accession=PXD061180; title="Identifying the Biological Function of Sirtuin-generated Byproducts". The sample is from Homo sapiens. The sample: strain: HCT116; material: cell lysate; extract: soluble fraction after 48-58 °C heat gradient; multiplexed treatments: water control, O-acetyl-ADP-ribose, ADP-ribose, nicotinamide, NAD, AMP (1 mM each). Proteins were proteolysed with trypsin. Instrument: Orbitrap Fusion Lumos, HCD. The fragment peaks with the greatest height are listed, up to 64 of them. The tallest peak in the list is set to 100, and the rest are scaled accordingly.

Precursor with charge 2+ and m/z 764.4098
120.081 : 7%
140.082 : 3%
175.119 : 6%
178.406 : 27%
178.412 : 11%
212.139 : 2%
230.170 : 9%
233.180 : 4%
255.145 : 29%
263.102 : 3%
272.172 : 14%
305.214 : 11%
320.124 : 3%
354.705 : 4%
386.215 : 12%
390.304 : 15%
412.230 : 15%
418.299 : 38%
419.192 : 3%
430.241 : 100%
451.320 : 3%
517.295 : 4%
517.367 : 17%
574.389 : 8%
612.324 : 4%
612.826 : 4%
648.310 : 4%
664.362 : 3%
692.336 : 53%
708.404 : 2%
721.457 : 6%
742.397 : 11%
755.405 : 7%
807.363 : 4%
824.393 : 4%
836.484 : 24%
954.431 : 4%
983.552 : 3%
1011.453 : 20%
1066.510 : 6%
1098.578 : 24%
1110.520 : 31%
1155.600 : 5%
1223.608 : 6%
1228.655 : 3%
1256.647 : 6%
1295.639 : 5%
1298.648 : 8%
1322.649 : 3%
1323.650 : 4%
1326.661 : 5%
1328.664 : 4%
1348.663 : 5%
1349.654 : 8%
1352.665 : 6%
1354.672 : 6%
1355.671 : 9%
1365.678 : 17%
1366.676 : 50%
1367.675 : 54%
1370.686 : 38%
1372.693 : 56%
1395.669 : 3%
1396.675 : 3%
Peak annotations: y1 +R = 175.119, y2 +P = 272.172, y4 +GT = 430.241, y6 +FD = 692.336, y7 +D = 807.363, y8 +F = 954.431, y9 +G = 1011.453, y10 +V = 1110.520, b1 +(+304.21)-I = 418.299, b2 +V = 517.367, b3 +G = 574.389, b4 +F = 721.457, b5 +D = 836.484, b6 +F = 983.552, b7 +D = 1098.578, b8 +G = 1155.600, b9 +T = 1256.647, y2-NH3 = 255.145, y4-H2O = 412.230, a1 = 390.304, a9 = 1228.655, parent-H2O++ = 755.405, int FD = 263.102, int GFD = 320.124, int VGFD = 419.192, imm. F = 120.081, cleaved tag = 305.214
Assignment: (+304.21)-IVGFDFDGTPR
Assignment confidence: 0.99
Mass error: -0.2 ppm
Species: Homo sapiens